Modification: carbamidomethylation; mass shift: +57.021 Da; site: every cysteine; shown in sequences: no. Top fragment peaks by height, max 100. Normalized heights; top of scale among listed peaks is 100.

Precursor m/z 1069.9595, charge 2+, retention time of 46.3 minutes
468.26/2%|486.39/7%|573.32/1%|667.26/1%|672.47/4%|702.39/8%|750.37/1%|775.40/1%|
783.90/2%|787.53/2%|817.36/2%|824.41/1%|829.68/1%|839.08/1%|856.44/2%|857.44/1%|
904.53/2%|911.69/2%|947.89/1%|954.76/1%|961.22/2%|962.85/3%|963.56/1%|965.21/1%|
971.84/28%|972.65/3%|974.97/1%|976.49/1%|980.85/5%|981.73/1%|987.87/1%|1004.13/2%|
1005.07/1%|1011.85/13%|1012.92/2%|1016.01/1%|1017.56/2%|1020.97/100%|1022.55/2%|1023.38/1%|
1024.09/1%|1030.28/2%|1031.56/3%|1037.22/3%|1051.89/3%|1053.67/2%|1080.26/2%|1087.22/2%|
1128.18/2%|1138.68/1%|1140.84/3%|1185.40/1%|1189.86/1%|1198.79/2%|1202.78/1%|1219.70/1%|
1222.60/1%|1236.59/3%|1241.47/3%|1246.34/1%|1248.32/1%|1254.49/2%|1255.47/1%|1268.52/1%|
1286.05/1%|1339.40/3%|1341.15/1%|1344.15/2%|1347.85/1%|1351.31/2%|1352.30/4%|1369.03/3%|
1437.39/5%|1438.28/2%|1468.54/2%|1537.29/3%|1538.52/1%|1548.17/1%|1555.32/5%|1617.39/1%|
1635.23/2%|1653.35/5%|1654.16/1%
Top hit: FALLQVDS(ph)GS(ph)GSDSEPGKGK (55%); else FALLQVDS(ph)GSGS(ph)DSEPGKGK (40%)
Protein match: G kinase-anchoring protein 1 (Gkap1, Q9JMB0)
Location: 16-35
Taxon: Mus musculus
Precursor neutral mass: 2137.904 Da
Assignments for the leading candidate:
y5-H2O 468.26
y5 486.39
b6 672.47
y7 702.39
y8 817.36
b8-H3PO4 856.44
b8-H3PO4 13C 857.44
b9 1011.85
b9 13C 1012.92
precursor-H3PO4 2+ 1020.97
y11-H3PO4 1030.28
y13-H3PO4 1254.49
y13-H3PO4 13C 1255.47
b13-H3PO4 1339.40
y13 1352.30
b13 1437.39
b13 13C 1438.28
y15-H3PO4 1468.54

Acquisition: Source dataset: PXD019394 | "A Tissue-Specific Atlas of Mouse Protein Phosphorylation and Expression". The specimen is from Mus musculus. Sample conditions: run type: fraction series; material: testis; extract: phosphopeptides, SCX-IMAC enrichment; fraction: 5. Protein digestion was performed with trypsin. Acquisition: CID on LTQ Orbitrap. Fragment m/z values are accurate only to about 0.5.